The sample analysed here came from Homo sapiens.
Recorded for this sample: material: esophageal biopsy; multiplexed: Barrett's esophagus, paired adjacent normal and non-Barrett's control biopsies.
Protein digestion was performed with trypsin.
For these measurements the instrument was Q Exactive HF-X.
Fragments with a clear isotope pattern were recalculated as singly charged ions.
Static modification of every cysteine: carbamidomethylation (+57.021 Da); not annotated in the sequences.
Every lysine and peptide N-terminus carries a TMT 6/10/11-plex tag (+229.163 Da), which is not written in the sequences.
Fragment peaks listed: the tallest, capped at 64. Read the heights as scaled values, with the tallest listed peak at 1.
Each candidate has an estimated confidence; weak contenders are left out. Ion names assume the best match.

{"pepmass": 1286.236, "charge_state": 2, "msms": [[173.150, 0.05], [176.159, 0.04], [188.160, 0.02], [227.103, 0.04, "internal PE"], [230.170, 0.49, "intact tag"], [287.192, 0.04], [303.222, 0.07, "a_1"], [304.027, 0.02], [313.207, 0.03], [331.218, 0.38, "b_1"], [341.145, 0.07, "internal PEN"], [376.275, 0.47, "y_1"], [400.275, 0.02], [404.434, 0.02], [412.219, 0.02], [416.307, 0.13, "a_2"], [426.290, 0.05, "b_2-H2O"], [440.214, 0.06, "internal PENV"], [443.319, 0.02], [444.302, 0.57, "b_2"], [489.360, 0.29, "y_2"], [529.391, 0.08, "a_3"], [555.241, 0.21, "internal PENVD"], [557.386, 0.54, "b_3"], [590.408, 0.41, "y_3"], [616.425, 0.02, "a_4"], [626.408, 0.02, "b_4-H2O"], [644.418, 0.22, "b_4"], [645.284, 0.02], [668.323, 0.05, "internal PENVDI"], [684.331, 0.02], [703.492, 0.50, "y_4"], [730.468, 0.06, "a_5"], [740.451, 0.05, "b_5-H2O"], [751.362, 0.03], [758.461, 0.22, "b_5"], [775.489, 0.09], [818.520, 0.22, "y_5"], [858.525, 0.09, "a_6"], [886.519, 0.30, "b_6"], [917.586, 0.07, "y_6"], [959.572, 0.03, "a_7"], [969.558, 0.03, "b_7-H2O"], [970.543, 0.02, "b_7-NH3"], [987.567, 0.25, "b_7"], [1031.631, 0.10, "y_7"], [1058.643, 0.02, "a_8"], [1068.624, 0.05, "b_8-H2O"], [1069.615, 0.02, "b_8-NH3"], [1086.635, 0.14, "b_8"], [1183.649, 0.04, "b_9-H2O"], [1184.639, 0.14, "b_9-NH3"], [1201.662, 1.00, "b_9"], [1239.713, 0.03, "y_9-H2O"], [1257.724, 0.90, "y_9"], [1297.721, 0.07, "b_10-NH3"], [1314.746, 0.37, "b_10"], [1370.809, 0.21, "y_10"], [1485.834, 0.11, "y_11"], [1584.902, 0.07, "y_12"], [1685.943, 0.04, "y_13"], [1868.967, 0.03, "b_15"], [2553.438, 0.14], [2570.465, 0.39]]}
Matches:
1. TILSNQTVDIPENVDITLK (firm, 99%)
Elemental formula: C108[13C]8H197N25[15N]2O37 | Calculated monoisotopic mass: 2570.4573 Da | Intensity explained: 90% | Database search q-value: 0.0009 | Neutral mass: 2570.457 Da